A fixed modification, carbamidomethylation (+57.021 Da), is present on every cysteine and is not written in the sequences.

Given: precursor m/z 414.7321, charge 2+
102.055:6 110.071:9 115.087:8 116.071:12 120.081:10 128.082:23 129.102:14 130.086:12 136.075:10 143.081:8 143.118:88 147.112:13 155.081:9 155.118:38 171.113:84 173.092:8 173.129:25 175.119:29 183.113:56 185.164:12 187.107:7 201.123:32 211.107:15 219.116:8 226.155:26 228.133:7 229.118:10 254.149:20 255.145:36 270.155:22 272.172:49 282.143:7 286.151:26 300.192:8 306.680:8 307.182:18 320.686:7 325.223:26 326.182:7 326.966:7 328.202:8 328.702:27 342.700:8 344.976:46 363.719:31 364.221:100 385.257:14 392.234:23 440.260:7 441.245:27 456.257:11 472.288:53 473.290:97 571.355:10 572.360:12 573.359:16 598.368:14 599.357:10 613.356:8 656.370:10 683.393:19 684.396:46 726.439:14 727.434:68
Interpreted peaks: 175.119 [y(1) +R] | 272.172 [y(2) +P] | 385.257 [y(3) +L] | 472.288 [y(4) +S] | 229.118 [b(2) +DI] | 255.145 [y(2)-NH3] | 228.133 [y(4)-NH3^2] | 211.107 [b(2)-H2O] | 201.123 [a(2)]
Top hit: DIQSLPR (moderate)
Observed mass: 827.450 Da

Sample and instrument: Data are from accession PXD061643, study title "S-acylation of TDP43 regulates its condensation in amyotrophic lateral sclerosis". Species: Homo sapiens. The protease here was trypsin. Instrument = Q Exactive; fragmentation = HCD.